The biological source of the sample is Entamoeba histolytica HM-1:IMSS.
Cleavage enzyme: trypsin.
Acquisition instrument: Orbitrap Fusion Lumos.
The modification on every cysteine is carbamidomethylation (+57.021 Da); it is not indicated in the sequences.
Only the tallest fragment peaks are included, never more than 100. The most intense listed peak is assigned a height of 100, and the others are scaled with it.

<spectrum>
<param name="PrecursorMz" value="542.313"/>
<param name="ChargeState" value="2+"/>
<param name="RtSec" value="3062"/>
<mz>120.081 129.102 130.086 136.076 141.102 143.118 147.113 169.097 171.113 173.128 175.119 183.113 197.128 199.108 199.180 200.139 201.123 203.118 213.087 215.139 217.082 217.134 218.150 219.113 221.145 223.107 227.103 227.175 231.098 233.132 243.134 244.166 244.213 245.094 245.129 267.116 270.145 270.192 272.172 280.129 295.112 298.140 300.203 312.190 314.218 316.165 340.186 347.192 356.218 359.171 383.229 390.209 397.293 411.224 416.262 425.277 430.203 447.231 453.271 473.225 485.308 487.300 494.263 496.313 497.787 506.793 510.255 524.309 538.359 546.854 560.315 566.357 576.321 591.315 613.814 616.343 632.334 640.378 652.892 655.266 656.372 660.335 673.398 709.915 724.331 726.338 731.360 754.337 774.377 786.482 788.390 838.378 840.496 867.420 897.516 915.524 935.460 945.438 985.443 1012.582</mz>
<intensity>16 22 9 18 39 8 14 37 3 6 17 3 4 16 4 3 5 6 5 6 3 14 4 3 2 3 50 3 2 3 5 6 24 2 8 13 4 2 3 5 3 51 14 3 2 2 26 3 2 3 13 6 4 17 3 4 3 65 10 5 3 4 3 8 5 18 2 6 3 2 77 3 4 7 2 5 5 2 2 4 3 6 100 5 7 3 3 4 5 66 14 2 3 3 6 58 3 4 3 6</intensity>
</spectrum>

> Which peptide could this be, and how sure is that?
  APEILLGSQR: almost certain

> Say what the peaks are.
673.398 y6+; 560.315 y5+; 786.482 y7+; 447.231 y4+; 915.524 y8+; 298.140 b3+; 227.103 internal-PE; 141.102 a2+; 169.097 b2+; 340.186 internal-PEI; 506.793 y9++; 175.119 y1+; 411.224 b4+; 199.108 internal-PE-CO; 383.229 a4+; 453.271 internal-PEIL; 496.313 a5+; 143.118 internal-LG-CO; 1012.582 y9+; 897.516 y8-H2O+; 390.209 y3+; 215.139 internal-EI-CO; 524.309 b5+; 280.129 b3-H2O+; 243.134 internal-EI; 497.787 y9-H2O++; 270.145 a3+; 199.180 internal-IL-CO; 227.175 internal-IL; 171.113 internal-LG; 430.203 y4-NH3+; 656.372 y6-NH3+; 566.357 internal-PEILL; 356.218 internal-EIL

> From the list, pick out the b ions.
b2, b3, b4 and b5.

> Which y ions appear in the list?
y1, y3, y4, y5, y6, y7, y8 and y9.

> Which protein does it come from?
Mitogen-activated protein kinase (EHI_073650, A0A8U0WPV9), residues 188 to 197.

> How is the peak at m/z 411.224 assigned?
At m/z 411.224: b4+, corresponding to the first 4 residues (APEI), charge 1+.